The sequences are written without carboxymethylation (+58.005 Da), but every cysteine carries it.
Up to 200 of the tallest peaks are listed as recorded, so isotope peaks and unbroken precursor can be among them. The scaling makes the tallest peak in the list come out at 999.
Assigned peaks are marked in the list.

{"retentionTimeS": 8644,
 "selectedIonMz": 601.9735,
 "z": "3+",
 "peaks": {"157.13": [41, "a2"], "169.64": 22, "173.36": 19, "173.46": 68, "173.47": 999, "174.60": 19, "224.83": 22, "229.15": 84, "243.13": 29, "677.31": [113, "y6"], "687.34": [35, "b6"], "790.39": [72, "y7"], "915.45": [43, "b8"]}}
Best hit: AIIEEMLDVLEQSEGK
Probability: 90%
Runners-up: nothing close
Formula: C77H130N18O29S; Calculated mass: 1802.8972 Da; Precursor error: +0.8 ppm; Share of listed intensity explained: 19%; Precursor neutral mass: 1802.899 Da; Residues the ladder does not order: A1-M6, L7-D8, E11-K16

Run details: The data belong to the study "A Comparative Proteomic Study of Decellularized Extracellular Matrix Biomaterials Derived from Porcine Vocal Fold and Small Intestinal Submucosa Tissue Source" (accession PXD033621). The material is from Sus scrofa. Recorded for this sample: material: vocal fold; treatment: decellularized. Enzymatic digestion was performed using trypsin. Which instrument? Orbitrap Fusion.